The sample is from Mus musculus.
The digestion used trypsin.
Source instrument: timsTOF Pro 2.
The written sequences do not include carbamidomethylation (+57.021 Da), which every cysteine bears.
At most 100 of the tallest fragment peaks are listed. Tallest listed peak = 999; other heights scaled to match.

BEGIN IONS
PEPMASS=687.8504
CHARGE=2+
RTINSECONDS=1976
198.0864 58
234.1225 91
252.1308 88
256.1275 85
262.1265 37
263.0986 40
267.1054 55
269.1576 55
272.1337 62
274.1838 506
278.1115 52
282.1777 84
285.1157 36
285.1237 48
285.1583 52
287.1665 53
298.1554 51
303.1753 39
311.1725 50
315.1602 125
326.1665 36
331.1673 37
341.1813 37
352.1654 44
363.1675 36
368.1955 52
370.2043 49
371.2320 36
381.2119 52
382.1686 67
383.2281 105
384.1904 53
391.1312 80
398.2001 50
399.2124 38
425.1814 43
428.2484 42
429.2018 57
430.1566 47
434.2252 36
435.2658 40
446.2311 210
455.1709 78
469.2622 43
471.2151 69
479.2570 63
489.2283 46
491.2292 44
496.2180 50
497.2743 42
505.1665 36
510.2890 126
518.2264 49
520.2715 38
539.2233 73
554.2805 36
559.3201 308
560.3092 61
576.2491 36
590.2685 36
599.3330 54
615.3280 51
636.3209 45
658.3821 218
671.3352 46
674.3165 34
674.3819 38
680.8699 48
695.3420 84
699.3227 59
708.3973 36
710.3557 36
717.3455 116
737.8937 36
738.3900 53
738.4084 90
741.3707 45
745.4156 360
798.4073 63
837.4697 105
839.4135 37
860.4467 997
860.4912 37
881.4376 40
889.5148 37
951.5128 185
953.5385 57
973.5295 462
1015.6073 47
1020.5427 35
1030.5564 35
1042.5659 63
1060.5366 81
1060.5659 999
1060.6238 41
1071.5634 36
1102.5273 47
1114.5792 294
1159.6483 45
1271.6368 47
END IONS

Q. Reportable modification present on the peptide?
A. Modifications to report: none.

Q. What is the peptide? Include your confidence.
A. AGSVSLDSVLGDVR (good, 90%)

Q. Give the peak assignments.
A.
y2 274.18
y4 446.23
y5 559.32
y6 658.38
y7 745.42
y8 860.45
y9 973.53
y10 1060.57
y11 1159.65
b4 315.16
b8 717.35
y4-NH3 429.20
y10-H2O 1042.57
y12-NH3++ 615.33
b3-H2O 198.09
b5-H2O 384.19
b6-H2O 497.27
b8-H2O 699.32
b9-H2O 798.41
Likely also present: NFYNVDISYLK (2+), giving b3 425.18, y4 510.29, b4 539.22, y7 837.47, y8 951.51, y9 1114.58